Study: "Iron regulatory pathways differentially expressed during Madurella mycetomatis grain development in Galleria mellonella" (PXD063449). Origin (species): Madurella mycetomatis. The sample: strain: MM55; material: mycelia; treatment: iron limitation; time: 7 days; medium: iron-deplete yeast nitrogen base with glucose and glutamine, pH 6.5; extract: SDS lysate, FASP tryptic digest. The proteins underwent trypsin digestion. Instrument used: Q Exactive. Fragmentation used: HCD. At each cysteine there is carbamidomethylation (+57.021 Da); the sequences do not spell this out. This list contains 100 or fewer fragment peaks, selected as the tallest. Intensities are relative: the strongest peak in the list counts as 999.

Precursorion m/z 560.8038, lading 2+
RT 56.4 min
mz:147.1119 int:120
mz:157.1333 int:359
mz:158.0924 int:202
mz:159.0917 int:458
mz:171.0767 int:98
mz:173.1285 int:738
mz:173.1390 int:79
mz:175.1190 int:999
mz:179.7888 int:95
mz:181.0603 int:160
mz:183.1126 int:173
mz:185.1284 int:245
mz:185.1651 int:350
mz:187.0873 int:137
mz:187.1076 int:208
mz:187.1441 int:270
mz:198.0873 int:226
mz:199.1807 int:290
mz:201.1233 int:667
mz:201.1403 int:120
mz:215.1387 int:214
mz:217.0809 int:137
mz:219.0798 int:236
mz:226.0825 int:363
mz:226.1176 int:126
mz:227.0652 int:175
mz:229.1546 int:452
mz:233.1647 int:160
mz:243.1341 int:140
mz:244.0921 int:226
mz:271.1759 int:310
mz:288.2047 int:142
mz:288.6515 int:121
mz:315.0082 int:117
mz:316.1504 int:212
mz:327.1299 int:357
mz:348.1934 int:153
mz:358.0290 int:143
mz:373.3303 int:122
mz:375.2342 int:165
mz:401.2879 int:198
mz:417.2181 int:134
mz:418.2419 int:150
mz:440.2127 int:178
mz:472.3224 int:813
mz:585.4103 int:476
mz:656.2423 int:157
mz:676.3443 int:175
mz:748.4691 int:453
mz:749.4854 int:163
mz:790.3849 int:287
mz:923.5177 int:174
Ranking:
- QDEYLALLR (0.99)
Formula: C50H81N13O16
Calculated monoisotopic mass: 1119.5924 Da
Precursor error: +0.6 ppm
Protein: Trehalose-phosphatase (MMYC01_201933, A0A175WCT4)
Residues: 556-564
Organism: Madurella mycetomatis
Order taken from the database: Q1-D2
Fragment ions:
175.1190,y1 +R
288.2047,y2 +L
401.2879,y3 +L
472.3224,y4 +A
585.4103,y5 +L
748.4691,y6 +Y
244.0921,b2 +QD
158.0924,y1-17
271.1759,y2-17
226.0825,b2-18
227.0652,b2-17
348.1934,YLA internal